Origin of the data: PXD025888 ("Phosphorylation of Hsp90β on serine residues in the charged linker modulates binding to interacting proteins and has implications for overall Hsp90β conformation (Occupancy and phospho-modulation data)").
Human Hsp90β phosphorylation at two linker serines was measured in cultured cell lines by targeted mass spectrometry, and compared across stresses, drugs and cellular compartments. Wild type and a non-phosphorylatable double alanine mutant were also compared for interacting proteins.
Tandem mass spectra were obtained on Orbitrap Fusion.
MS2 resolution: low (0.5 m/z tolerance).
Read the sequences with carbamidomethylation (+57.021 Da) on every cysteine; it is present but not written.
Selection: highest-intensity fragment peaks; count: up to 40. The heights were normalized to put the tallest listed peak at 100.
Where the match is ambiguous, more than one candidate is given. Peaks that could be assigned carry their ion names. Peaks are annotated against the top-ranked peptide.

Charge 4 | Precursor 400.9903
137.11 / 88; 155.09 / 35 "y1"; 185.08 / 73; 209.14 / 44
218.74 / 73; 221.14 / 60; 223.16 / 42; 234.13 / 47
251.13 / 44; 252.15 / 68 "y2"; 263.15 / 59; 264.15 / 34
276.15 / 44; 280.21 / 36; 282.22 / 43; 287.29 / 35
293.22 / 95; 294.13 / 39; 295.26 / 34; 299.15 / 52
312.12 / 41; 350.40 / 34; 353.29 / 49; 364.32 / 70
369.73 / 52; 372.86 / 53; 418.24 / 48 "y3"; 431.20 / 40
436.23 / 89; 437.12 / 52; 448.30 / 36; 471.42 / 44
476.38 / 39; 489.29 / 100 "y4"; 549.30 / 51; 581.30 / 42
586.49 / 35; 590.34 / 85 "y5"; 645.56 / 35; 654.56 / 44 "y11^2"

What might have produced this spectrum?
GVHLR[+10.0083]PVNQTAR[+10.0083]PK[+8.0142]
Posterior probability: 99%